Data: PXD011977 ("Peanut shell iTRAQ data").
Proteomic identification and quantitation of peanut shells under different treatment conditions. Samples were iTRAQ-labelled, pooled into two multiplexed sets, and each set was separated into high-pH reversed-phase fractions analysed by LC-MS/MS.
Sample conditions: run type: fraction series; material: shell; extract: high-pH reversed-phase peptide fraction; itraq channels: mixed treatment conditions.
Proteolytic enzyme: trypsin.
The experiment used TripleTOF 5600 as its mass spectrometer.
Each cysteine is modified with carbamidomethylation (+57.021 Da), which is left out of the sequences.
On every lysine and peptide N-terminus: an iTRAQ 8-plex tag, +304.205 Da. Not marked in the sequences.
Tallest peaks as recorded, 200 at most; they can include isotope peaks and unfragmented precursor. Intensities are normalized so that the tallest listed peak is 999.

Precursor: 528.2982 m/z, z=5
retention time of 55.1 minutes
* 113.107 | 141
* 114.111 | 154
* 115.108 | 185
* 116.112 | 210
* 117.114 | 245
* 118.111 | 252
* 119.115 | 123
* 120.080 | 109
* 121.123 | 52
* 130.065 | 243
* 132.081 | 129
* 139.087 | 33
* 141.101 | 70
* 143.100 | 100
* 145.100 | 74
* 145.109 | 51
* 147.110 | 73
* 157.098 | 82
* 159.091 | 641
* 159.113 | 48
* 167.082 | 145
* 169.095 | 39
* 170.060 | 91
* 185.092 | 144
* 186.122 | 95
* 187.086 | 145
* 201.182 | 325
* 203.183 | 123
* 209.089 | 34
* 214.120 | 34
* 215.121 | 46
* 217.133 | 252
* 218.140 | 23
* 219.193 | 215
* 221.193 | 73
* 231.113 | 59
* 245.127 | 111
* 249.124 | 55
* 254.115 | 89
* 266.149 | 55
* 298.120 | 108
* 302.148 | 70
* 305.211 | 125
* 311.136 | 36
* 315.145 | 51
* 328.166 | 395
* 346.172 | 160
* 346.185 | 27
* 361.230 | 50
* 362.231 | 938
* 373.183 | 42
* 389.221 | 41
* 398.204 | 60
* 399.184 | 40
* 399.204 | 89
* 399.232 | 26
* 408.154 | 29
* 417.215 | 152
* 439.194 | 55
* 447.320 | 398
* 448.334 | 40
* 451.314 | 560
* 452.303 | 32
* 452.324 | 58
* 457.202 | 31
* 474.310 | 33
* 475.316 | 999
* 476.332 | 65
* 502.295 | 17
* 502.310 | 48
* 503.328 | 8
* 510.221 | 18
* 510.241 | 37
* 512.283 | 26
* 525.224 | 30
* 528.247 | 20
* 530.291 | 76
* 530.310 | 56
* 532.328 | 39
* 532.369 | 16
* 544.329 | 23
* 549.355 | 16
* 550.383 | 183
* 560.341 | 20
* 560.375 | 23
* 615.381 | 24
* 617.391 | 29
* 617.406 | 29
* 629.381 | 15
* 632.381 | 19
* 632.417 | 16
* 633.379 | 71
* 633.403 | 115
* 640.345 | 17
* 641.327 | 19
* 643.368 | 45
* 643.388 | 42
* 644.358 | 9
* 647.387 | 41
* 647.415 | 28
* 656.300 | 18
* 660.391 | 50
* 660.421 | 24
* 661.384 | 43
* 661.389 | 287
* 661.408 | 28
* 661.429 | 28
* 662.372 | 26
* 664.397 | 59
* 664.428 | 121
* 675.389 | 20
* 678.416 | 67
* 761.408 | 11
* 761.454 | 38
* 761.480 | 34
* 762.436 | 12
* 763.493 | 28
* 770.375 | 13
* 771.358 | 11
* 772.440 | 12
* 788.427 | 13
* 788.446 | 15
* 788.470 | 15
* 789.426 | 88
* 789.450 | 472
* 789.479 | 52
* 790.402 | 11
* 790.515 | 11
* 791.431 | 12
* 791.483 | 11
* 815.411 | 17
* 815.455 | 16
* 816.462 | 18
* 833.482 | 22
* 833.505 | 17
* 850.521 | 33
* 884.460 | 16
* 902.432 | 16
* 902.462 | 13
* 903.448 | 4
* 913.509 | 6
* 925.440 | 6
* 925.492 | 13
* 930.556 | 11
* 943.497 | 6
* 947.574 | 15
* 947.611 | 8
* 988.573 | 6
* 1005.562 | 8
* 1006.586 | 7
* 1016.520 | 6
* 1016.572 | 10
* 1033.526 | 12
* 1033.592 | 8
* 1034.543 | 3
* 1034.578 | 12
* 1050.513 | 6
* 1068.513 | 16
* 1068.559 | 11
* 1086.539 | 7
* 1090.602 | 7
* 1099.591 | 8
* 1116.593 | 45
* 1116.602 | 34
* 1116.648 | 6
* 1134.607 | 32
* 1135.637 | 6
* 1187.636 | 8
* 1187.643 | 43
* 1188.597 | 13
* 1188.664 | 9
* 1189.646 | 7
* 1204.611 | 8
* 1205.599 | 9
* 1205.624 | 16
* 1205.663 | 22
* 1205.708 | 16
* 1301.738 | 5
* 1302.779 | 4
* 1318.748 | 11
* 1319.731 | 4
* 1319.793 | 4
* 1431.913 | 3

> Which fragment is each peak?
y1 +K 451.314, y2 +V 550.383, y3 +N 664.428, y4 +V 763.493, y5 +S 850.521, y6 +P 947.574, y10 1319.731, b1 +G 362.231, b2 +L 475.316, b3 +W 661.389, b4 +Q 789.450, b7 +PFT 1134.607, b8 +A 1205.663, b9 +L 1318.748, y2-H2O 532.369, y5-NH3 833.505, y6-NH3 930.556, y10-H2O 1301.738, b3-H2O 643.388, b7-H2O 1116.602, b8-H2O 1187.643, a2 447.320, a3 633.403, a4 761.454, SP-CO internal 157.098, SP-H2O internal 167.082, SP internal 185.092, PF-CO internal 217.133, FT-H2O internal 231.113, PF internal 245.127, FT internal 249.124, WQ internal 315.145, PFT internal 346.172, QPF internal 373.183, PFTAL internal 530.291, imm W 159.091, intact tag 305.211, reporter ion 113.107, reporter ion 114.111, reporter ion 115.108, reporter ion 116.112, reporter ion 117.114, reporter ion 118.111, reporter ion 119.115

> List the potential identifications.
GLWQPFTALLGDSPSVNVK (99%)

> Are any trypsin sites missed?
Zero.

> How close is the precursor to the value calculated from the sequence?
m/z calculated: 528.3030. Resulting error: -9.1 ppm.

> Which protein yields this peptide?
ATP synthase subunit gamma (Ahy_A10g047851, A0A445B3M2), residues 83 to 101 (shared; other genes: 1).